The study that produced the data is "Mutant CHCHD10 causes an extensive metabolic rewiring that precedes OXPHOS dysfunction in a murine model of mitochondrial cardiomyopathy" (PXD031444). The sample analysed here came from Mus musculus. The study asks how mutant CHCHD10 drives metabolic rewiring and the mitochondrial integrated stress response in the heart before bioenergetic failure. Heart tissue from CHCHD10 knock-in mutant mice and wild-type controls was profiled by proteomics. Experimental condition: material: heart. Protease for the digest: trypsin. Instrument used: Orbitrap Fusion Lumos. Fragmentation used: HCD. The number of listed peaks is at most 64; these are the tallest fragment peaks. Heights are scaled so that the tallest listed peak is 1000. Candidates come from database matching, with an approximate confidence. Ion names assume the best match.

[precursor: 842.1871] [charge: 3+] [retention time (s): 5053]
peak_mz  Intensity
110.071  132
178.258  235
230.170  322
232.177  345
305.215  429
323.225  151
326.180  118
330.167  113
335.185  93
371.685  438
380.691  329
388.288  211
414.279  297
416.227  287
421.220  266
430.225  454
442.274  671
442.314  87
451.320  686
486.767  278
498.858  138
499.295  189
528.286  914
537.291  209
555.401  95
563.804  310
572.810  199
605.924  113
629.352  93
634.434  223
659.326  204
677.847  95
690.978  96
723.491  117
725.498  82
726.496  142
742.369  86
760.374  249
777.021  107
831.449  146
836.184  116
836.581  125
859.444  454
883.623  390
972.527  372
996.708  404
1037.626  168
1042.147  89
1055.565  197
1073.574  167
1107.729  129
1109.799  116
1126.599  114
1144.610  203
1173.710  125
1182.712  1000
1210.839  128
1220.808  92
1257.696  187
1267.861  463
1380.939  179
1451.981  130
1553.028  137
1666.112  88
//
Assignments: 451.320 is y1 | 883.623 is y2 | 442.314 is y2++ | 996.708 is y3 | 498.858 is y3++ | 1109.799 is y4 | 555.401 is y4++ | 1210.839 is y5 | 605.924 is y5++ | 1267.861 is y6 | 634.434 is y6++ | 1380.939 is y7 | 690.978 is y7++ | 1451.981 is y8 | 726.496 is y8++ | 1553.028 is y9 | 777.021 is y9++ | 1666.112 is y10 | 1042.147 is y14++ | 442.274 is b1 | 499.295 is b2 | 659.326 is b3 | 330.167 is b3++ | 760.374 is b4 | 380.691 is b4++ | 859.444 is b5 | 430.225 is b5++ | 972.527 is b6 | 486.767 is b6++ | 1073.574 is b7 | 537.291 is b7++ | 1144.610 is b8 | 572.810 is b8++ | 1257.696 is b9 | 629.352 is b9++ | 1037.626 is b14++ | 742.369 is b4-H2O | 371.685 is b4-H2O++ | 421.220 is b5-H2O++ | 1055.565 is b7-H2O | 528.286 is b7-H2O++ | 1126.599 is b8-H2O | 563.804 is b8-H2O++ | 414.279 is a1 | 831.449 is a5 | 836.184 is precursor-H2O+++ | 110.071 is H immonium | 305.215 is cleaved tag
Suggested sequence: [+304.2071]-HGC[+57.0215]TVLTALGTILK[+304.2071]K[+304.2071]
How sure: firm, 99%
Modified residues: a TMTpro tag on the N-terminus, carbamidomethylation on C3, a TMTpro tag on K14 and a TMTpro tag on K15
Formula: C95[13C]21H201N23[15N]6O29S
Monoisotopic mass: 2523.5392 Da
Species: Mus musculus
Neutral mass: 2523.539 Da